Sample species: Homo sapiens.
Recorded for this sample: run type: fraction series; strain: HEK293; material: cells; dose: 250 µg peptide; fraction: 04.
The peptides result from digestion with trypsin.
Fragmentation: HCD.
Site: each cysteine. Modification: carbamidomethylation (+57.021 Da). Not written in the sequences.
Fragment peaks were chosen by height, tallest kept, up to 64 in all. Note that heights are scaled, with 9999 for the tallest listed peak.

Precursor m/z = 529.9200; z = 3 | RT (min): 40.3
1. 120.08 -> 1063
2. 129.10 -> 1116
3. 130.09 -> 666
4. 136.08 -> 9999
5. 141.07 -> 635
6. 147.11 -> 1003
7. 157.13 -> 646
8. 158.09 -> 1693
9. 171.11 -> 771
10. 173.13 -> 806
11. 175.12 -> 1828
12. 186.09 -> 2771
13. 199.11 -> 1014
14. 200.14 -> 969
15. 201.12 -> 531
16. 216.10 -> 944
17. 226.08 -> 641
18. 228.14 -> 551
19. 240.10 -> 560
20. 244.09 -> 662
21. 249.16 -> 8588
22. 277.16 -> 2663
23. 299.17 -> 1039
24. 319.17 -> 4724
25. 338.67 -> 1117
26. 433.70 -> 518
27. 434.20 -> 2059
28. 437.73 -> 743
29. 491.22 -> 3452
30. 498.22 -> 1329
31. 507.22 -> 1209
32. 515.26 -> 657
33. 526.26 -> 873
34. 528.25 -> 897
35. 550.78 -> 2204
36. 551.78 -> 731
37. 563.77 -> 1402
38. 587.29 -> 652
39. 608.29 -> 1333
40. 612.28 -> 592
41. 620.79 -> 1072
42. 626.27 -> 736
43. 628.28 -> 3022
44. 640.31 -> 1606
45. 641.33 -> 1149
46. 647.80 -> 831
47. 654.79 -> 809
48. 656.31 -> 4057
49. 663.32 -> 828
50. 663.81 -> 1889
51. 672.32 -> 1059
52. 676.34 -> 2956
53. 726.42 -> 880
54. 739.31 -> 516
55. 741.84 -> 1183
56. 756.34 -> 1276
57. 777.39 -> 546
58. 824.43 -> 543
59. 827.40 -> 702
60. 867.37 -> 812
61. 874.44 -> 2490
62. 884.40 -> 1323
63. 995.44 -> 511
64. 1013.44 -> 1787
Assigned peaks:
* 175.12 = y1 +R
* 319.17 = y3 +SG
* 434.20 = y4 +N[+0.9840]
* 491.22 = y5 +G
* 628.28 = y6 +H
* 756.34 = y7 +Q
* 884.40 = y8 +Q
* 1013.44 = y9 +E
* 507.22 = y9^2
* 563.77 = y10^2 +I
* 620.79 = y11^2 +N
* 656.31 = y12^2 +A
* 277.16 = b2 +YL
* 158.09 = y1-17
* 739.31 = y7-17
* 867.37 = y8-17
* 433.70 = y8-18^2
* 995.44 = y9-18
* 498.22 = y9-18^2
* 612.28 = y11-17^2
* 647.80 = y12-17^2
* 249.16 = a2
* 186.09 = internal-AN
* 200.14 = internal-NI-28
* 228.14 = internal-NI
* 299.17 = internal-LAN
* 136.08 = Imm-Y
Proposed peptide: YLANIEQQHGN[+0.9840]SGR - secure
Mods: deamidation on N11 | Molecular formula: C66H102N22O24 | Matched intensity: 62% | Backbone bonds with an ion: 11 of 13 | Observed mass: 1586.738 Da